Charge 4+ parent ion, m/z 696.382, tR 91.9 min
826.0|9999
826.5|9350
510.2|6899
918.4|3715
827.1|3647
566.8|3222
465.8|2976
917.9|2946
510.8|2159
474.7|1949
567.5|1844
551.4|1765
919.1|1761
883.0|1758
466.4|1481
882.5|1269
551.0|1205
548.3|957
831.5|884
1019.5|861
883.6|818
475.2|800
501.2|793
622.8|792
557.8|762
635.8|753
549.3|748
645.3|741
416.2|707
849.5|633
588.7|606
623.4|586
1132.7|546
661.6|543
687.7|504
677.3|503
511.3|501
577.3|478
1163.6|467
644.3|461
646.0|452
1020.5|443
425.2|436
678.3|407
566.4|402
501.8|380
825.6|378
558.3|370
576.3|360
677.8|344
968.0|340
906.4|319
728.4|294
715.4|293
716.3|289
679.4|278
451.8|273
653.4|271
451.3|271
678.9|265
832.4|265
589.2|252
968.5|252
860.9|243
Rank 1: [TMTpro]-TVADGTVALPVTAEFPLAAAAEAHR
Match confidence: 90%
Modifications: a TMTpro tag on the N-terminus; Formula: C118[13C]7H201N31[15N]2O38; Theoretical neutral mass: 2781.4986 Da; Cleavages seen: 5 of 24; From protein: Quinone oxidoreductase (KY5_4594c, A0A291QDC8); Taxon: Streptomyces formicae; Residues whose order the peaks leave open: T1-A3, D4-T6, P10-R25
Ion assignments: 474.7 -> b7++; 510.2 -> b8++; 548.3 -> a3; 551.0 -> y16+++; 566.8 -> b9++; 576.3 -> b3; 826.0 -> y16++; 831.5 -> b6-H2O; 832.4 -> b6-H2O isotope; 849.5 -> b6; 883.0 -> y17++; 918.4 -> y18++; 1019.5 -> b8; 1020.5 -> b8 isotope; 1132.7 -> b9

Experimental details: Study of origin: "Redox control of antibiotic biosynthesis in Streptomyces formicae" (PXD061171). The sample derives from Streptomyces formicae. Conditions of this sample: material: whole-cell biomass; medium: SFM agar; time: 5 days growth. Digestion enzyme: trypsin. MS2 spectra: CID, acquired on Orbitrap Eclipse. MS2 resolution: low (0.5 m/z tolerance).